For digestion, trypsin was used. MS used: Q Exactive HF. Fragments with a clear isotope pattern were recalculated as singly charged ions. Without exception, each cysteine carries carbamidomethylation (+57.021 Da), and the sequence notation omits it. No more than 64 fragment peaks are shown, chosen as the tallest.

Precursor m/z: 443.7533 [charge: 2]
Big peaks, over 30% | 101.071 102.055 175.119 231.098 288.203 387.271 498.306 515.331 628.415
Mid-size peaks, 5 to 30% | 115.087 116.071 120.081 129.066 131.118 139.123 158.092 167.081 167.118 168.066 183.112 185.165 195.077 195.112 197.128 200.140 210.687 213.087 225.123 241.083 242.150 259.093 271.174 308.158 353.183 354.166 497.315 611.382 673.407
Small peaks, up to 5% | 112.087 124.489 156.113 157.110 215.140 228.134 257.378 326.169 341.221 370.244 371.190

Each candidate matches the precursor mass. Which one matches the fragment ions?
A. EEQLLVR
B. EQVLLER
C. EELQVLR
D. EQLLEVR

The answer is C, EELQVLR. b and y ion matches: 4 for A, 1 for B, 6 for C and 2 for D.

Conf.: confident
Annotated peaks: 175.119 (y1+) | 288.203 (y2+) | 387.271 (y3+) | 515.331 (y4+) | 628.415 (y5+) | 259.093 (b2+) | 157.110 (y1-H2O+) | 158.092 (y1-NH3+) | 271.174 (y2-NH3+) | 370.244 (y3-NH3+) | 498.306 (y4-NH3+) | 611.382 (y5-NH3+) | 241.083 (b2-H2O+) | 354.166 (b3-H2O+) | 102.055 (a1+) | 231.098 (a2+) | 200.140 (int(QV-CO)) | 228.134 (int(QV)) | 242.150 (int(LQ)) | 341.221 (int(LQV)) | 353.183 (int(ELQ-H2O)) | 371.190 (int(ELQ)) | 101.071 (Imm-Q) | 112.087 (Imm-R-NH3)